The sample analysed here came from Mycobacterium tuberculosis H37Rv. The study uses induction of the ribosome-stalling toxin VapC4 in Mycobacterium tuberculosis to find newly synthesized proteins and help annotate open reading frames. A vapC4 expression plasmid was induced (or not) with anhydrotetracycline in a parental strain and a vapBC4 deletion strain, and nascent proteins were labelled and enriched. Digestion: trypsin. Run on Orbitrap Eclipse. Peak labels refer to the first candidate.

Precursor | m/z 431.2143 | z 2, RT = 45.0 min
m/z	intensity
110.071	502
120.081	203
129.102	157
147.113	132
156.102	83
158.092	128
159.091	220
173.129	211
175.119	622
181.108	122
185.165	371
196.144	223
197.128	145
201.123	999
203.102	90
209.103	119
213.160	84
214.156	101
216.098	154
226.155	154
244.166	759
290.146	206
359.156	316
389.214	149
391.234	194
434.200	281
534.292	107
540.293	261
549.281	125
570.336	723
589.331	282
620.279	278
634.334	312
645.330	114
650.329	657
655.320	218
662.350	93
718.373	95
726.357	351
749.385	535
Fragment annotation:
y1-NH3	158.092
imm W	159.091
y1	175.119
a2	214.156
y2	290.146
y4	434.200
y5	620.279
Top candidate: QLWSGDR
Certainty: 98%
Lower-ranked matches: none found
PTMs: none; Elemental formula: C37H56N12O12; Bonds covered: 4 of 6; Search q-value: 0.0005; Organism: Mycobacterium tuberculosis; Measured neutral mass: 860.414 Da; Order taken from the database: Q1-L2, S4-G5